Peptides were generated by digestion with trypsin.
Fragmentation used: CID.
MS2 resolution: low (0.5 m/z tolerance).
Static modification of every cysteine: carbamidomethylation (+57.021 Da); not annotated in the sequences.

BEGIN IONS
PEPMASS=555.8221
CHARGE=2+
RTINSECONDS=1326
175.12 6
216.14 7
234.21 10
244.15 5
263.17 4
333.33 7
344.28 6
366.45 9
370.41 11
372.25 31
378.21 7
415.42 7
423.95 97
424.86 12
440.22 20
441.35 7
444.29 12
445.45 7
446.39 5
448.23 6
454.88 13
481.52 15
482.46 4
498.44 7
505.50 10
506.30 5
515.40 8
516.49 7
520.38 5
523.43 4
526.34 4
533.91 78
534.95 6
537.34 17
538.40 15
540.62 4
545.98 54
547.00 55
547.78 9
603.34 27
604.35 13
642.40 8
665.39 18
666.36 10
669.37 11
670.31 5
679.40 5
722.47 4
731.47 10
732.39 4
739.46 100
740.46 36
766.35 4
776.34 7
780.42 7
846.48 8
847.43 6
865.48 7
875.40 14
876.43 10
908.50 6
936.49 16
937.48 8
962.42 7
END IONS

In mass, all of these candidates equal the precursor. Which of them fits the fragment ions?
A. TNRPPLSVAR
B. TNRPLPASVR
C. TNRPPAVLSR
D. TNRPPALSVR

Result: A, TNRPPLSVAR. Matched b and y ions by option: 12 for A, 10 for B, 10 for C and 9 for D.

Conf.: confident, 99%
Fragment ions:
y1	175.12
y6	642.40
y7	739.46
y7²⁺	370.41
y9²⁺	505.50
b2	216.14
b3	372.25
b6	679.40
b7	766.35
b8	865.48
b9	936.49
y7-NH3	722.47
a3	344.28
a9	908.50
precursor-H2O²⁺	547.00
y7+i	740.46
b9+i	937.48